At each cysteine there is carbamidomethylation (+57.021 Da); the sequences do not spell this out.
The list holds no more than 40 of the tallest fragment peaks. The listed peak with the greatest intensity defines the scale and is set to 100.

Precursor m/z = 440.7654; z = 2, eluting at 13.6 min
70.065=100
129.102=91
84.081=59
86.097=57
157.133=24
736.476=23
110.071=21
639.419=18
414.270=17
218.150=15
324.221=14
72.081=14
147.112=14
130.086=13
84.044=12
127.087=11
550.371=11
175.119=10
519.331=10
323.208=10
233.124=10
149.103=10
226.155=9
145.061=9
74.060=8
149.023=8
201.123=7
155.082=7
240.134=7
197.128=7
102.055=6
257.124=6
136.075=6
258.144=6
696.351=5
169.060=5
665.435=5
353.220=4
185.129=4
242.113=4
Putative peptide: SGPPKPVKA [0.99]
Modifications: none; Formula: C40H69N11O11; Calculated mass: 879.5178 Da; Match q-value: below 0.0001; Species: Schistosoma mansoni; Order not shown by the fragments: S1-G2, P4-K5, P6-V7, K8-A9
Peak identities: y2 = 218.150; y4 = 414.270; y6 = 639.419; y7 = 736.476; b2 = 145.061; b3 = 242.113; y2-NH3 = 201.123; int. PPK = 323.208; int. PPKPV = 519.331; int. PKPVK = 550.371; imm(P) = 70.065; imm(V) = 72.081; imm(K-NH3) = 84.081

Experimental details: Sample species: Schistosoma mansoni. Experimental condition: material: male head; time: adult, 45 days after mouse infection; sex: male. The digest was prepared with trypsin.